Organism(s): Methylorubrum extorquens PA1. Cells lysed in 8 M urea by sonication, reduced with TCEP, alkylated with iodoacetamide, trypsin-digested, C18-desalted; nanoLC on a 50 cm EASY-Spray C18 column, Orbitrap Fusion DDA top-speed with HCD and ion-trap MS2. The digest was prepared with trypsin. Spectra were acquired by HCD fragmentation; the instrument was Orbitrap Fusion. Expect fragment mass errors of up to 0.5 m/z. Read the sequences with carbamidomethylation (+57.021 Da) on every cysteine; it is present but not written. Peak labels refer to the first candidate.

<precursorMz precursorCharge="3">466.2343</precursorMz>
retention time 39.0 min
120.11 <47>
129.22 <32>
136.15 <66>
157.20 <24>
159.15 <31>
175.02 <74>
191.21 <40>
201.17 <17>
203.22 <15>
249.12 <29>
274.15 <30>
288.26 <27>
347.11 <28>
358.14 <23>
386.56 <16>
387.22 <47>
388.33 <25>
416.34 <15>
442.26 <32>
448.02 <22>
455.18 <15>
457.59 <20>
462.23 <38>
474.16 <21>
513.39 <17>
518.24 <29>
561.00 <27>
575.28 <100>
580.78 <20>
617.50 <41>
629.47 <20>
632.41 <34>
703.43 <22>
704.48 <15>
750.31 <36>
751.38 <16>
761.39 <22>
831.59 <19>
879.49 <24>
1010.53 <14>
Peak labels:
  175.02 y1 +R
  288.26 y2 +L
  387.22 y3 +V
  518.24 y4 +M
  561.00 y9++
  617.50 y10++ +L
  750.31 b6
  879.49 b7 +E
  1010.53 b8 +M
  249.12 a2
  474.16 y8-NH3++ or y8-H2O++
  136.15 imm. Y
  751.38 b6 isotope
Putative peptide: YLRSDDEMVLR
ID confidence: confident, 99%
Other candidates: none
Modified residues: none | Error: -0.4 ppm | Intensity explained: 38% | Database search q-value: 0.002 | Order taken from the database: R3-D6